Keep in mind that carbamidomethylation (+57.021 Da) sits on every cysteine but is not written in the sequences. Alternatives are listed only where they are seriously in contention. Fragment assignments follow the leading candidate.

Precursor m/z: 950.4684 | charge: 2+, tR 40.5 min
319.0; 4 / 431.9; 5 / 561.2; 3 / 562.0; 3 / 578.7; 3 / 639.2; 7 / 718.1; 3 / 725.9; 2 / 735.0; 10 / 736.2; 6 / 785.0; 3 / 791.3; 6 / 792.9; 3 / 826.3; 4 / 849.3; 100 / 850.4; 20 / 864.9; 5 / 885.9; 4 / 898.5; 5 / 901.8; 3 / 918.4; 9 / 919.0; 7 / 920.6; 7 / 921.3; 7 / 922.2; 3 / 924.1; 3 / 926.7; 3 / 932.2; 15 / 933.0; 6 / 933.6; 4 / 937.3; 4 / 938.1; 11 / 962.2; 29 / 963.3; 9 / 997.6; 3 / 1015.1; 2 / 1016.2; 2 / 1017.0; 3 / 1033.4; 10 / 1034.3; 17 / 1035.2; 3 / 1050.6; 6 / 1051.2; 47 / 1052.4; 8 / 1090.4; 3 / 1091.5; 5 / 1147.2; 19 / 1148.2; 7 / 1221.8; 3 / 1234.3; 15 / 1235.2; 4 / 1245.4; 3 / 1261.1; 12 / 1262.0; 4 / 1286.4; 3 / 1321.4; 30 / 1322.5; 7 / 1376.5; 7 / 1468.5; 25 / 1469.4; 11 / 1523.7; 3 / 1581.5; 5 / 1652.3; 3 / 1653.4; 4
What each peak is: y_5 = 639.2 | y_7 = 849.3 | y_8 = 962.2 | y_9 = 1090.4 | y_10 = 1147.2 | y_11 = 1234.3 | y_12 = 1321.4 | y_13 = 1468.5 | y_14 = 1581.5 | y_14++ = 791.3 | b_3 = 319.0 | b_4 = 431.9 | b_9 = 938.1 | b_10 = 1051.2 | b_13 = 1376.5 | b_15 = 1652.3 | b_5-H2O = 561.2 | b_5-NH3 = 562.0 | b_10-H2O = 1033.4 | b_10-NH3 = 1034.3 | b_7-H2O or y_6-NH3 = 735.0 | y_7 13C = 850.4 | y_8 13C = 963.3 | b_10-NH3 13C = 1035.2 | b_10 13C = 1052.4 | y_11 13C = 1235.2 | y_12 13C = 1322.5 | y_13 13C = 1469.4
Peptide candidates:
#1 NGFIFSSGQLPIDM[Oxidation]ETK (high, 99%)
Formula: C84H130N20O28S | Error: +7.3 ppm | Explained intensity: 72% | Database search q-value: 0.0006 | Source protein: 2-iminobutanoate/2-iminopropanoate deaminase (C8U37_10514, A0A2T5IMY2) | Precursor neutral mass: 1898.922 Da

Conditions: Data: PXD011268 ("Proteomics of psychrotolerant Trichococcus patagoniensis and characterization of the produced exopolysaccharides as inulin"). The analysed material came from Trichococcus patagoniensis. The sample: strain: DSM 18806T; material: cells; treatment: growth at 0 °C; extract: French press lysate, in-gel tryptic digest; fraction: gel slice d. Cleaved with trypsin. Instrument: LTQ Orbitrap, CID. Low-resolution MS/MS; allow 0.5 m/z on fragment masses.